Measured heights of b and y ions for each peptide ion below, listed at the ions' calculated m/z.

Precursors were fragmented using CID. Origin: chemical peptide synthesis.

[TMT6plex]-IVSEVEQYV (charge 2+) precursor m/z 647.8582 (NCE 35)
281.150 <33> y2
409.208 <6> y3
442.323 <17> b2
538.251 <17> y4
658.397 <11> b4
757.466 <39> b5
886.508 <22> b6
1014.567 <100> b7

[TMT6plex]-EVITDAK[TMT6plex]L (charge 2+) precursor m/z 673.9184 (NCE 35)
359.213 <18> b1
458.281 <18> b2
489.360 <6> y2
494.816 <3> y7(2+)
560.397 <63> y3
571.365 <18> b3
608.371 <100> b7(2+)
776.472 <13> y5
787.440 <49> b5
858.477 <4> b6
889.556 <13> y6
988.624 <12> y7

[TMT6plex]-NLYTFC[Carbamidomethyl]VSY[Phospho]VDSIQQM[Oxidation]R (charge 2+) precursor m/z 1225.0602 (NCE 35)
344.213 <4> b1
450.213 <5> y3
457.297 <20> b2
496.745 <2> y8(2+)
578.271 <14> y4
618.260 <3> y9(2+)
620.361 <36> b3
691.356 <4> y5
711.310 <4> y11(2+)
721.408 <28> b4
778.388 <80> y6
864.860 <3> y13(2+)
868.477 <33> b5
893.415 <18> y7
915.384 <3> y14(2+)
992.483 <72> y8
996.915 <4> y15(2+)
1028.507 <35> b6
1053.457 <8> y16(2+)
1127.576 <48> b7
1214.608 <3> b8
1235.513 <7> y9
1322.545 <28> y10
1421.613 <12> y11
1457.637 <12> b9
1556.706 <24> b10
1581.644 <22> y12
1671.733 <100> b11
1728.712 <22> y13
1758.765 <5> b12
1829.760 <18> y14
1871.849 <10> b13
1992.823 <14> y15
1999.907 <8> b14

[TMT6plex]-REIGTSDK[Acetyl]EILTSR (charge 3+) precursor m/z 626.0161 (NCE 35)
258.161 <5> b2(2+)
262.151 <2> y2
314.703 <1> b3(2+)
343.213 <3> b4(2+)
363.199 <10> y3
386.271 <1> b1
393.737 <2> b5(2+)
437.253 <3> b6(2+)
444.761 <3> y7(2+)
476.283 <23> y4
494.767 <100> b7(2+)
515.314 <2> b2
579.819 <19> b8(2+)
589.367 <30> y5
596.314 <2> y10(2+)
644.341 <47> b9(2+)
685.419 <2> b4
700.883 <19> b10(2+)
718.409 <17> y6
757.425 <21> b11(2+)
786.467 <5> b5
807.949 <8> b12(2+)
851.465 <5> b13(2+)
873.499 <2> b6
888.515 <50> y7
988.526 <7> b7
1003.542 <4> y8
1090.574 <2> y9
1361.727 <1> y12

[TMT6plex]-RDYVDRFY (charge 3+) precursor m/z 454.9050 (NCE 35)
182.081 <12> y1
193.639 <18> b1(2+)
251.153 <94> b2(2+)
332.684 <6> b3(2+)
382.219 <12> b4(2+)
439.732 <100> b5(2+)
485.251 <41> y3
591.317 <24> b7(2+)
600.278 <53> y4
699.346 <18> y5
862.409 <29> y6

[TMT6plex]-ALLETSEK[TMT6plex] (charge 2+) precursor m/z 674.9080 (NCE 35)
301.207 <60> b1
376.276 <62> y1
414.291 <85> b2
505.318 <23> y2
524.808 <2> y7(2+)
527.375 <75> b3
592.350 <45> y3
656.418 <100> b4
693.398 <95> y4
757.466 <30> b5
822.441 <94> y5
844.498 <15> b6
935.525 <91> y6
973.540 <35> b7
1048.609 <59> y7

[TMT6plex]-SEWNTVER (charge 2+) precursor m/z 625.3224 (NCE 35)
175.119 <2> y1
304.162 <5> y2
317.202 <11> b1
403.230 <6> y3
446.245 <61> b2
504.278 <10> y4
618.321 <12> y5
632.324 <12> b3
746.367 <28> b4
804.400 <70> y6
847.415 <46> b5
933.442 <21> y7
946.483 <44> b6
1075.526 <100> b7